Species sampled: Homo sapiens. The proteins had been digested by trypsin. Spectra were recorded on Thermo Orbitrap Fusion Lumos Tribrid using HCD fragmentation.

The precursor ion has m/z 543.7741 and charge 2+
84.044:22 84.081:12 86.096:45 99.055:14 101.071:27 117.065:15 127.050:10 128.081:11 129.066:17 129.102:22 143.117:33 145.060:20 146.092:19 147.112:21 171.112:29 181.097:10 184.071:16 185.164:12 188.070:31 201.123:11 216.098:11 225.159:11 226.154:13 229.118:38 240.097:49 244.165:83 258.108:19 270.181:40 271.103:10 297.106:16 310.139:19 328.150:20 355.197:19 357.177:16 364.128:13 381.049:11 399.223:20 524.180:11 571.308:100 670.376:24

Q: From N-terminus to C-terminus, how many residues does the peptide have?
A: Peptide length = 11 residues.

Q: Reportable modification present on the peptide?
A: None.

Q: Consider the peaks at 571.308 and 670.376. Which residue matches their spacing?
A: The observed gap, 99.068, agrees with the residue mass of valine (V), 99.068.

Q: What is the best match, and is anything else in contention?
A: GSGSQVPTEPK (prob. 99%)

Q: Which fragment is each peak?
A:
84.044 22 imm E-H2O
84.081 12 imm K-NH3
86.096 45 ?
99.055 14 ?
101.071 27 imm Q
117.065 15 a2
127.050 10 b2-H2O
128.081 11 ?
129.066 17 ?
129.102 22 y1-H2O
143.117 33 ?
145.060 20 b2
146.092 19 ?
147.112 21 y1
171.112 29 ?
181.097 10 ?
184.071 16 b3-H2O
185.164 12 ?
188.070 31 ?
201.123 11 ?
216.098 11 ?
225.159 11 ?
226.154 13 y2-H2O
229.118 38 ?
240.097 49 ?
244.165 83 y2
258.108 19 ?
270.181 40 ?
271.103 10 b4-H2O
297.106 16 ?
310.139 19 int(PTE-H2O)
328.150 20 int(PTE)
355.197 19 y3-H2O
357.177 16 ?
364.128 13 ?
381.049 11 ?
399.223 20 ?
524.180 11 ?
571.308 100 y5
670.376 24 y6